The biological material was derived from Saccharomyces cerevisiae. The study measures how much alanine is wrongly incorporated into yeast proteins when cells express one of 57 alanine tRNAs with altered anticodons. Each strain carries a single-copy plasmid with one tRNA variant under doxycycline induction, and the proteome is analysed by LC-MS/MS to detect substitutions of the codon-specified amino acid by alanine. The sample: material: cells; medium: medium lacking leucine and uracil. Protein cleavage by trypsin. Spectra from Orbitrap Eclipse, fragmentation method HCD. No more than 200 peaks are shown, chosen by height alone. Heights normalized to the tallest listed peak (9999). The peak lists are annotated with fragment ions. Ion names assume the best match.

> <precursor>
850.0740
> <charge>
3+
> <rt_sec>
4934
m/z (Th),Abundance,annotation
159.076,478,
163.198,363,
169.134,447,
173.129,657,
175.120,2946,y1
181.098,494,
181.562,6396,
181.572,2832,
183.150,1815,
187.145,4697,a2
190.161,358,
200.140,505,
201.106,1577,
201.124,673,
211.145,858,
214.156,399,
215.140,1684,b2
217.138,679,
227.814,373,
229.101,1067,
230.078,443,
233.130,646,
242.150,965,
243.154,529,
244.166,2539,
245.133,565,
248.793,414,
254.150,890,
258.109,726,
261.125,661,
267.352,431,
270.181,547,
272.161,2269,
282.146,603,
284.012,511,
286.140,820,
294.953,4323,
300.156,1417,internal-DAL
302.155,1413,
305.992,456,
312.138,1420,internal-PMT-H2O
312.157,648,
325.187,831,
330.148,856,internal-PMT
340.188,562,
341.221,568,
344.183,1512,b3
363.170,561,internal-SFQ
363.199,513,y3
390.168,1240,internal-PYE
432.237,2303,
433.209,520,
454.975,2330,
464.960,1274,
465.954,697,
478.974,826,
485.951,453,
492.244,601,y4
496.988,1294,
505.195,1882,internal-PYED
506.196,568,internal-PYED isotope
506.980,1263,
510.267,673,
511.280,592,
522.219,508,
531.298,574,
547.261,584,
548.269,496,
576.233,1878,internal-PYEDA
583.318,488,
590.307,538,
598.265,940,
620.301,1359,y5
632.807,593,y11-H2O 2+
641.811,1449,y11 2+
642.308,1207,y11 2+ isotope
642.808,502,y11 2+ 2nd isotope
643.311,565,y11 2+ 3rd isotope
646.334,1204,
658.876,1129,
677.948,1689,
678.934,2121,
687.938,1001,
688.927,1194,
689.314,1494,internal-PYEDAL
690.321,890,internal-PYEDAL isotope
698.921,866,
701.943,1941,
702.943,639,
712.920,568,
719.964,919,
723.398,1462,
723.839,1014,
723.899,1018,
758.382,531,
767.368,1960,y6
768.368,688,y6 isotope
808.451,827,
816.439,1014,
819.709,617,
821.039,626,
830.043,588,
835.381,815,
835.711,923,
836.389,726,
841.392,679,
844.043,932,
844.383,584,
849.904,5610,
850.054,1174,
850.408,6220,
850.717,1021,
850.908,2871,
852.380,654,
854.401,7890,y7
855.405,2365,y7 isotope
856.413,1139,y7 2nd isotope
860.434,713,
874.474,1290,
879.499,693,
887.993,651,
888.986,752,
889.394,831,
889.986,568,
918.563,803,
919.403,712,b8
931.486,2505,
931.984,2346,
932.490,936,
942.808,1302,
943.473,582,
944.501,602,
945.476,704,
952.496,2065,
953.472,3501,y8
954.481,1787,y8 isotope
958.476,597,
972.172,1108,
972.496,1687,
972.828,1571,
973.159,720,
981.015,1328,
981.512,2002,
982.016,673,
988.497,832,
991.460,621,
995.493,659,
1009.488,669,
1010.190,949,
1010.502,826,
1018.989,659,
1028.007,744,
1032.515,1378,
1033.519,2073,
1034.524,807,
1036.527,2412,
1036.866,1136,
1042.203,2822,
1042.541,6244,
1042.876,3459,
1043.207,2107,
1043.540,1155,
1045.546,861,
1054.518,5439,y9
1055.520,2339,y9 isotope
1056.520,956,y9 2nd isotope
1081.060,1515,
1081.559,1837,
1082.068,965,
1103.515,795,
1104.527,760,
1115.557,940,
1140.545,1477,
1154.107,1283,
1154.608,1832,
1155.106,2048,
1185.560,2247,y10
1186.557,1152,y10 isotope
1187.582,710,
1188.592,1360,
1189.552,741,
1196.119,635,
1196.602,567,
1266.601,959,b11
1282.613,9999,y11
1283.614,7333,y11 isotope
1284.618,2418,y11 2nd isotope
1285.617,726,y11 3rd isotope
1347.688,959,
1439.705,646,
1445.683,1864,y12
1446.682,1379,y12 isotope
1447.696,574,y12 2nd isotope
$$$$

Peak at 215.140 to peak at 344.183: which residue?
gap=129.043; residue=glutamate (E); residue mass=129.043

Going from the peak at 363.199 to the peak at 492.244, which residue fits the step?
Difference 129.045, in line with glutamate (E) (residue mass 129.043).

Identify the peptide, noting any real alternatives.
TIEAPYEDALYPMTVSFQESTR [firm]

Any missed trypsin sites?
It has none.

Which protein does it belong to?
Coatomer subunit delta (RET2, P43621), residues 484 to 505.

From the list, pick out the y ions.
y1, y3, y4, y5, y6, y7, y8, y9, y10, y11 and y12.

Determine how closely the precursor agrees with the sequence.
m/z (calc) = 850.0686; error = +6.4 ppm.